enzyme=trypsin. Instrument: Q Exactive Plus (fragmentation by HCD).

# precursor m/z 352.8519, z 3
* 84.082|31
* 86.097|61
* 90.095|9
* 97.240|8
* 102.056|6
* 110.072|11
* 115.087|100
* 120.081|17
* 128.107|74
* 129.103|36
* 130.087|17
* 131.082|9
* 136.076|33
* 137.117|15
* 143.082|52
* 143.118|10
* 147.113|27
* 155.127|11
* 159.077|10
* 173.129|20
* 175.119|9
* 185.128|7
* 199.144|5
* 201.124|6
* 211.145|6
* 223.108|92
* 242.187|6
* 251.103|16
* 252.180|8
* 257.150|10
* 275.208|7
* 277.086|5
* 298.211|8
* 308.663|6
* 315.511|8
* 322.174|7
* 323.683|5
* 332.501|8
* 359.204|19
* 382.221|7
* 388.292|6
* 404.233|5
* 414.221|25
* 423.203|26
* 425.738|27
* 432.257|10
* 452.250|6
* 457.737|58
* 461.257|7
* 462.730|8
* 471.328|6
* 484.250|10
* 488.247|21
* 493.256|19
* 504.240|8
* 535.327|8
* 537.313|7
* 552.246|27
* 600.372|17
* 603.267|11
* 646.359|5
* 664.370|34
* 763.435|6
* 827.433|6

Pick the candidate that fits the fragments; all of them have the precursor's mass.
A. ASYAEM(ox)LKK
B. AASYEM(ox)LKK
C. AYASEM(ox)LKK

Pick B, AASYEM(ox)LKK. Matched b and y ions stand at 7 for A, 10 for B and 6 for C.

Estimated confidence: 0.99
Assigned peaks: 147.113 is y1 | 275.208 is y2 | 388.292 is y3 | 535.327 is y4 | 664.370 is y5 | 827.433 is y6 | 414.221 is y6++ | 457.737 is y7++ | 493.256 is y8++ | 143.082 is b2 | 129.103 is y1-H2O | 130.087 is y1-NH3 | 471.328 is y4-CH4SO | 600.372 is y5-CH4SO | 646.359 is y5-H2O | 323.683 is y5-H2O++ | 763.435 is y6-CH4SO | 382.221 is y6-CH4SO++ | 425.738 is y7-CH4SO++ | 461.257 is y8-CH4SO++ | 484.250 is y8-H2O++ | 115.087 is a2 | 131.082 is internal-AS-CO | 159.077 is internal-AS | 223.108 is internal-SY-CO | 242.187 is internal-LK | 251.103 is internal-SY | 277.086 is internal-EM(ox) | 84.082 is Imm-K-NH3 | 86.097 is Imm-L/I | 102.056 is Imm-E | 136.076 is Imm-Y